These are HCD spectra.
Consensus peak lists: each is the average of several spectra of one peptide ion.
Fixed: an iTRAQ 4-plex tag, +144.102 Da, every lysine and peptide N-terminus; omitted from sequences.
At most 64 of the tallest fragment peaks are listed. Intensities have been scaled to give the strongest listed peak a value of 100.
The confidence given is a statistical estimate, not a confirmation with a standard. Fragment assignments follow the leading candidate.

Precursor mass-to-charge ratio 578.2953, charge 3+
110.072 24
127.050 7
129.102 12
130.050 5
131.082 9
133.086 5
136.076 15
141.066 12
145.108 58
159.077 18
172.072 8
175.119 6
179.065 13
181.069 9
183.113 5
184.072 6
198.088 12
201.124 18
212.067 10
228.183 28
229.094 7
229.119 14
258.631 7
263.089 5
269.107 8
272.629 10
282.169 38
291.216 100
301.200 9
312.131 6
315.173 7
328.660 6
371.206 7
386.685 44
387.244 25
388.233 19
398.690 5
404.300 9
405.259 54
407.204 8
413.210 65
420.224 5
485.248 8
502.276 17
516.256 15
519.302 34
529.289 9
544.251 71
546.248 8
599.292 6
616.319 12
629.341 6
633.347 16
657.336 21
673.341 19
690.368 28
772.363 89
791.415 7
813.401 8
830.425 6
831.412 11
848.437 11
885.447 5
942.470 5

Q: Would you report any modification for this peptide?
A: No, none.

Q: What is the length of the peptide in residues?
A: Residue count: 13.

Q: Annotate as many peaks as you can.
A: 291.216: y1, 405.259: y2, 519.302: y3, 633.347: y4, 690.368: y5, 791.415: y6, 848.437: y7, 282.169: b1, 413.210: b2, 544.251: b3, 272.629: b3²⁺, 657.336: b4, 772.363: b5, 386.685: b5²⁺, 885.447: b6, 942.470: b7, 387.244: y2-H2O, 388.233: y2-NH3, 502.276: y3-NH3, 616.319: y4-NH3, 673.341: y5-NH3, 830.425: y7-H2O, 831.412: y7-NH3, 516.256: a3, 629.341: a4, 131.082: internal GT-CO, 141.066: internal GT-H2O, 159.077: internal GT, 172.072: internal GN, 201.124: internal ID-CO, 229.094: internal NN, 229.119: internal ID, 263.089: internal MM, 110.072: imm. H, 145.108: tag ion

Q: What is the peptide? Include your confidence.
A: HMMIDLGTGNNNK, 99%

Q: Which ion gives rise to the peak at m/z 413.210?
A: Peak m/z 413.210 -> b2: the first 2 residues (HM), charge 1+.

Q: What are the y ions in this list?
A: y1, y2, y3, y4, y5, y6 and y7.

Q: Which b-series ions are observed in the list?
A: b1, b2, b3, b4, b5, b6 and b7.